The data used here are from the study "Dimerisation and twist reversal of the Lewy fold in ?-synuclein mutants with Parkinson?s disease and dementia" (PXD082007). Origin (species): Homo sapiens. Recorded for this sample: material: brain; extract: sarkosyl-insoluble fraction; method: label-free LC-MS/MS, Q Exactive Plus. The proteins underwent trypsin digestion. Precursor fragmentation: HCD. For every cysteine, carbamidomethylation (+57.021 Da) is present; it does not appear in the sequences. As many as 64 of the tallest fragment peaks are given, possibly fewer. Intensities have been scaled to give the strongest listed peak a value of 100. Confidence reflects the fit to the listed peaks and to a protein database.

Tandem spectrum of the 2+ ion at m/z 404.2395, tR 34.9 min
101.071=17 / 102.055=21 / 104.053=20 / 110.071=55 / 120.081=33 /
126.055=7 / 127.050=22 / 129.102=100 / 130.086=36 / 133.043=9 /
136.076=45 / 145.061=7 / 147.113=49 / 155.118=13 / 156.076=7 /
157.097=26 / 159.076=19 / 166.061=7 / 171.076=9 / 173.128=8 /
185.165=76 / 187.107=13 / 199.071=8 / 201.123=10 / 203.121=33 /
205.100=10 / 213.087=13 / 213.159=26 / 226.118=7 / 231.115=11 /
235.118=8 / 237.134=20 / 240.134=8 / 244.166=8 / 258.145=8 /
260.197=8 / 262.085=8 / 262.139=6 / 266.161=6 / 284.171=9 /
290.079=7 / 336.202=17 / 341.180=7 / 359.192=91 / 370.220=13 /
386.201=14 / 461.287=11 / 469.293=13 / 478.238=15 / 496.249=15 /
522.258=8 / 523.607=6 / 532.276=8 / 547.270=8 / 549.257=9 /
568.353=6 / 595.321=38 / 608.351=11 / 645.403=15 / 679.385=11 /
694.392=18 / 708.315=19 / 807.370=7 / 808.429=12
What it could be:
  LVVHPDK | 99%
Molecular formula: C37H62N10O10
Theoretical neutral mass: 806.4650 Da
Error: -0.7 ppm
Protein's organism: Homo sapiens
Measured neutral mass: 806.464 Da
Fragment annotation:
101.071=17 (n/a) / 102.055=21 (n/a) / 104.053=20 (n/a) / 110.071=55 (immonium H) / 120.081=33 (n/a) /
126.055=7 (n/a) / 127.050=22 (n/a) / 129.102=100 (y1-H2O) / 130.086=36 (y1-NH3) / 133.043=9 (n/a) /
136.076=45 (n/a) / 145.061=7 (n/a) / 147.113=49 (y1) / 155.118=13 (n/a) / 156.076=7 (n/a) /
157.097=26 (n/a) / 159.076=19 (n/a) / 166.061=7 (n/a) / 171.076=9 (n/a) / 173.128=8 (n/a) /
185.165=76 (a2) / 187.107=13 (n/a) / 199.071=8 (n/a) / 201.123=10 (n/a) / 203.121=33 (n/a) /
205.100=10 (n/a) / 213.087=13 (n/a) / 213.159=26 (b2) / 226.118=7 (n/a) / 231.115=11 (n/a) /
235.118=8 (n/a) / 237.134=20 (n/a) / 240.134=8 (n/a) / 244.166=8 (n/a) / 258.145=8 (n/a) /
260.197=8 (n/a) / 262.085=8 (n/a) / 262.139=6 (y2) / 266.161=6 (n/a) / 284.171=9 (n/a) /
290.079=7 (n/a) / 336.202=17 (internal-VVH) / 341.180=7 (y3-H2O) / 359.192=91 (y3) / 370.220=13 (n/a) /
386.201=14 (n/a) / 461.287=11 (n/a) / 469.293=13 (n/a) / 478.238=15 (y4-H2O) / 496.249=15 (y4) /
522.258=8 (n/a) / 523.607=6 (n/a) / 532.276=8 (n/a) / 547.270=8 (n/a) / 549.257=9 (n/a) /
568.353=6 (n/a) / 595.321=38 (y5) / 608.351=11 (n/a) / 645.403=15 (n/a) / 679.385=11 (n/a) /
694.392=18 (y6) / 708.315=19 (n/a) / 807.370=7 (n/a) / 808.429=12 (n/a)